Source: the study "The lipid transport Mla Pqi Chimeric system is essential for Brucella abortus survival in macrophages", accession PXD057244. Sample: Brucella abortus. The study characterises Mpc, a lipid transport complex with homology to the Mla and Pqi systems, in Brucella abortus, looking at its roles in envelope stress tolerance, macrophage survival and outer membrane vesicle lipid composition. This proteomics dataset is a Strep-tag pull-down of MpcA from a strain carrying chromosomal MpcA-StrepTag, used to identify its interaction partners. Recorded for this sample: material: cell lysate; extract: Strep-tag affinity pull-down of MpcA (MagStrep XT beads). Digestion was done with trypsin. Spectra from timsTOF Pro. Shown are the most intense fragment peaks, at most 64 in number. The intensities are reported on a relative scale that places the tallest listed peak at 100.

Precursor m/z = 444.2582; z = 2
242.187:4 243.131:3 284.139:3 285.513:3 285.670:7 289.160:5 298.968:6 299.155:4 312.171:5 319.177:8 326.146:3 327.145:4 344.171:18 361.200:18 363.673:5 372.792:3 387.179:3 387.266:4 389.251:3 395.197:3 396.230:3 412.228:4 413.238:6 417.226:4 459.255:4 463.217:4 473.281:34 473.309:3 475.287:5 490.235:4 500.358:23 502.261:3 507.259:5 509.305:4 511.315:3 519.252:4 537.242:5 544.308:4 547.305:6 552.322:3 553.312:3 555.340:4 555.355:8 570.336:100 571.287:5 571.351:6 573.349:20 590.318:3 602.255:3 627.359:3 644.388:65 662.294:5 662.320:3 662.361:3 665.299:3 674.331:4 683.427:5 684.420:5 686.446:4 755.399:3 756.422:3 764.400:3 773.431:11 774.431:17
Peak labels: y2 +NR = 289.160 | y4 +AI = 473.281 | y5 +P = 570.336 | y5(2+) = 285.670 | y5-NH3 = 553.312
Candidates, best first:
#1 GFLPAINR	high, 95%
PTMs: none
Calculated mass: 886.5025 Da
Intensity explained: 28%
Cleavages seen: 3 of 7
Protein match: D-aminopeptidase (dap, Q579G4)
Residues: 212-219
Measured neutral mass: 886.502 Da
Order not shown by the fragments: G1-L3, A5-I6, N7-R8
Looks chimeric with: LEAVIWR [z=2] - b2 = 243.131 | y2 = 361.200 | b4 = 413.238 | y4 = 573.349 | y5 = 644.388 | y6 = 773.431